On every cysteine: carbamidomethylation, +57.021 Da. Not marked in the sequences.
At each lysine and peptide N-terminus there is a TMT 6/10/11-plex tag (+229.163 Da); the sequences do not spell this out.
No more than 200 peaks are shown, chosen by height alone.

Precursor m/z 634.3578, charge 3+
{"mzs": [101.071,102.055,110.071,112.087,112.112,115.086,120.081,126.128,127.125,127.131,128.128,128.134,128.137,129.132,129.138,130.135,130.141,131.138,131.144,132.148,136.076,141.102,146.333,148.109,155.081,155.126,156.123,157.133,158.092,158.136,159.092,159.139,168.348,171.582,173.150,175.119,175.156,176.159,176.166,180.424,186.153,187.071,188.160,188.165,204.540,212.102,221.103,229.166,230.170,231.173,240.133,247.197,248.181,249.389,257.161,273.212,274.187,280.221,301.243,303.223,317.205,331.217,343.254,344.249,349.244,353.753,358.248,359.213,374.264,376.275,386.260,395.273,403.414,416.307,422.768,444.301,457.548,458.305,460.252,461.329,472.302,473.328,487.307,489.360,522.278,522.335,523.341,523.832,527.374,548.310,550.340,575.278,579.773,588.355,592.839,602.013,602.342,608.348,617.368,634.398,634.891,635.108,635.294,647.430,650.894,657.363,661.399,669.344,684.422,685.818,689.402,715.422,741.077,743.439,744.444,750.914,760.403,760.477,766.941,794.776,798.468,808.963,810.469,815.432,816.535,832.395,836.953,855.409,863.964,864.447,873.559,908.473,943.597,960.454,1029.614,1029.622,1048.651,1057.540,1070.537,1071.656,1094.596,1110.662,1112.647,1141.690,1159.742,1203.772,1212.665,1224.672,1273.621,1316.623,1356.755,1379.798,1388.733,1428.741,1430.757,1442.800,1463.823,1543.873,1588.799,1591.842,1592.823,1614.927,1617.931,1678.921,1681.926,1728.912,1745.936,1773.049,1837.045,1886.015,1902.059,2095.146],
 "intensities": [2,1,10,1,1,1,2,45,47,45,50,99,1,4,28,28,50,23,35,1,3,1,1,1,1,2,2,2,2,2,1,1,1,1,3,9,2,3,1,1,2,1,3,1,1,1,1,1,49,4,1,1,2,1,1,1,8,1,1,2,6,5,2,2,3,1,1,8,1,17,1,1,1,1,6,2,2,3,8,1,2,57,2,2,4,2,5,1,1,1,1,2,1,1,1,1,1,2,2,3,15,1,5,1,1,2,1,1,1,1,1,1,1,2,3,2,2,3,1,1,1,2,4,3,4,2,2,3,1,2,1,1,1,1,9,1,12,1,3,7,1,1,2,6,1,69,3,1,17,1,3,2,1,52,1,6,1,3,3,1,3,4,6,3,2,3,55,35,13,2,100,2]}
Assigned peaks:
ion	m/z
y1	376.275
y2	473.328
y3	588.355
y4	689.402
y5++	523.832
y8	1379.798
b1	359.213
b2	522.278
b3	669.344
b5	855.409
b6	1212.665
b7++	657.363
b8	1428.741
y7-NH3++	608.348
a1	331.217
immonium E	102.055
immonium F	120.081
immonium Y	136.076
intact tag	230.170
reporter	126.128
reporter	127.125
reporter	127.131
reporter	128.128
reporter	128.134
reporter	128.137
reporter	129.132
reporter	129.138
reporter	130.135
reporter	130.141
reporter	131.138
reporter	131.144
reporter isotope	132.148
intact tag isotope	231.173
Call: EYFGEKTDPK
P(correct): 0.99
Mods: only the fixed ones
Bonds covered: 8 of 9
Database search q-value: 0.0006
Protein's organism: Homo sapiens
Neutral mass: 1900.052 Da

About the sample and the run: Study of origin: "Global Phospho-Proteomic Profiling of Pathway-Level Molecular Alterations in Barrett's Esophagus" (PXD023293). The sample analysed here came from Homo sapiens. Peptides were produced with trypsin as the protease. For these measurements the instrument was Q Exactive HF-X. Charge deconvolution was applied to those fragments whose charge was readable.